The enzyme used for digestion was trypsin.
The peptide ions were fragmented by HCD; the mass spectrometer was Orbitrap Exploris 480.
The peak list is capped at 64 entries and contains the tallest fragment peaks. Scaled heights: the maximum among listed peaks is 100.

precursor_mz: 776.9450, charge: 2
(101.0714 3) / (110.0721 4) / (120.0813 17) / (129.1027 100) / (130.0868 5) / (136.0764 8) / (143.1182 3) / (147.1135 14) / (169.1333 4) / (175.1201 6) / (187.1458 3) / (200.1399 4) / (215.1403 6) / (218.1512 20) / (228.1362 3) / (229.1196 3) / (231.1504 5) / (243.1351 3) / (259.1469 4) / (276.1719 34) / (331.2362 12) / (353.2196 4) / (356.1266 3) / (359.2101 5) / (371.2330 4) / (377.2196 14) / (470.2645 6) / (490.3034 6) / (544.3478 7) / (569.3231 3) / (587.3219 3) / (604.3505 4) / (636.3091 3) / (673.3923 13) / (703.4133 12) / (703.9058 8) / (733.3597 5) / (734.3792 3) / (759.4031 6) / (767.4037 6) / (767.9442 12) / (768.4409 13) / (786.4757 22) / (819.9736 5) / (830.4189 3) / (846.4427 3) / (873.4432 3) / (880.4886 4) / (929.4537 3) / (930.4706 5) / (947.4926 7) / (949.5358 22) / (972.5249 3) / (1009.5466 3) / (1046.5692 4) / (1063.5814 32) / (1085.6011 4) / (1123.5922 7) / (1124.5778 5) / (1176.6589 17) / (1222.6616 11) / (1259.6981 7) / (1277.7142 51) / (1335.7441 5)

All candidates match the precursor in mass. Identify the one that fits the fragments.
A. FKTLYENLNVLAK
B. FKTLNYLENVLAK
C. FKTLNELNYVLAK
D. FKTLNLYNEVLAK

B: FKTLNYLENVLAK.

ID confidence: 0.99
Peak annotations:
120.0813,imm F
129.1027,y1-H2O
130.0868,y1-NH3
136.0764,imm Y
147.1135,y1
187.1458,internal TL-CO
200.1399,y2-H2O
215.1403,internal TL
218.1512,y2
228.1362,internal LN
243.1351,internal LE
259.1469,b2-NH3
276.1719,b2
331.2362,y3
359.2101,b3-H2O
377.2196,b3
490.3034,b4
544.3478,y5
587.3219,b5-NH3
604.3505,b5
673.3923,y6
703.4133,y12++
767.4037,b6
767.9442,parent-H2O++
768.4409,parent-NH3++
786.4757,y7
880.4886,b7
949.5358,y8
1009.5466,b8
1046.5692,y9-NH3
1063.5814,y9
1123.5922,b9
1176.6589,y10
1222.6616,b10
1259.6981,y11-H2O
1277.7142,y11
1335.7441,b11